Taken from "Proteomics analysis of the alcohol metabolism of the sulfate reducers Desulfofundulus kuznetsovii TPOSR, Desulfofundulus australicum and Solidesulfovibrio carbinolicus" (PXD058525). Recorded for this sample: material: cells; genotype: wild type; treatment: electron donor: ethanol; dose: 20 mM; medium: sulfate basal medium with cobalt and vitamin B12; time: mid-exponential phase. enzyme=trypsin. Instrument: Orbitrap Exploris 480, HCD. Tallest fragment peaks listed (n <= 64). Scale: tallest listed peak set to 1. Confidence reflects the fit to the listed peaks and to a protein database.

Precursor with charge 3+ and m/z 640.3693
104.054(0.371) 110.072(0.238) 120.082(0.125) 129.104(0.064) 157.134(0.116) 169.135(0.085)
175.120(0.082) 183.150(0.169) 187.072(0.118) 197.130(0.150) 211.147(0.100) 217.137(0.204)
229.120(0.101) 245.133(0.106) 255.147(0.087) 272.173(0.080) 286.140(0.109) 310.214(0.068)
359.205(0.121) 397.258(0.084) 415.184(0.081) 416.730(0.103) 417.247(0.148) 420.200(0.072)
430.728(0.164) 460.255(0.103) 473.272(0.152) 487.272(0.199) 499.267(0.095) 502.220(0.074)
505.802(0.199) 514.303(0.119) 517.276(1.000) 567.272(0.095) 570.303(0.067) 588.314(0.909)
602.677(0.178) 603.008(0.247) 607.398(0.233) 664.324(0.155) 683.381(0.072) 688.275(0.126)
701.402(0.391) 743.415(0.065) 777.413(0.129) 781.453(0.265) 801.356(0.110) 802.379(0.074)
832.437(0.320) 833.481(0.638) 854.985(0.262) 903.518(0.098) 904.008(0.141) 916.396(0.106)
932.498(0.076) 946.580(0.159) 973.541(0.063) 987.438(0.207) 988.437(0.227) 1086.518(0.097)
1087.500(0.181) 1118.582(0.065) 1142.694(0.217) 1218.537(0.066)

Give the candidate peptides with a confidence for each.
LPFGPQHPVLPEPLHLK
Estimated confidence: very high, 99%

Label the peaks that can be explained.
110.072 is imm. H, 120.082 is imm. F, 129.104 is y1-H2O, 183.150 is a2, 211.147 is b2, 310.214 is PVL internal, 397.258 is y3, 417.247 is y7++, 420.200 is GPQH internal, 487.272 is b9++, 602.677 is y16+++, 603.008 is y16+++ iso1, 607.398 is y5, 664.324 is PFGPQH internal, 777.413 is b7, 781.453 is y14++, 833.481 is y7, 854.985 is y15++, 903.518 is y16++, 946.580 is y8, 973.541 is b9, 1142.694 is y10